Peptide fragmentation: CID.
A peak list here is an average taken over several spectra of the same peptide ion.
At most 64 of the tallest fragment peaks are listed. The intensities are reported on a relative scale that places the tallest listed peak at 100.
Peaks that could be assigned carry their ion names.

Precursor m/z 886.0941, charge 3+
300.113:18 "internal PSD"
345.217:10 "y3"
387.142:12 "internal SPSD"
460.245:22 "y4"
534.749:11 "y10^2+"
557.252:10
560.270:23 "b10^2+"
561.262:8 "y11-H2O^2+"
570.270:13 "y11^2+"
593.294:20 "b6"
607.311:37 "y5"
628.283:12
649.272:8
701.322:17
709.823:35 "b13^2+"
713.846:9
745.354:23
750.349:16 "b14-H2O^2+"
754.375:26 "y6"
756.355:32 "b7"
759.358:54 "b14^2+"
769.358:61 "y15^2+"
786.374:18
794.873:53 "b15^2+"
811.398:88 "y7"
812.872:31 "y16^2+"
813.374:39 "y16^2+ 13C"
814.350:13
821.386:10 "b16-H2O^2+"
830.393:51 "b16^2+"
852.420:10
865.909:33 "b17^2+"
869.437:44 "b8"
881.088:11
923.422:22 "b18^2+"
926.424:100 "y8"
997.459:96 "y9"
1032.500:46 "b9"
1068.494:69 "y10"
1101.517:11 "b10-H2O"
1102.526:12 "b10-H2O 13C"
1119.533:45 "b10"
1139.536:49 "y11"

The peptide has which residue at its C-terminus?
Arginine (R).

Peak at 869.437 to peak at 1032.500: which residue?
The two peaks differ by 163.063; this matches tyrosine (Y), residue mass 163.063.

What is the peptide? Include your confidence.
GHTPTVYLYSPSDVAAADGFFDVAR, confident, 99%

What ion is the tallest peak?
m/z 926.424 = y8; the last 8 residues (DGFFDVAR), charge 1+.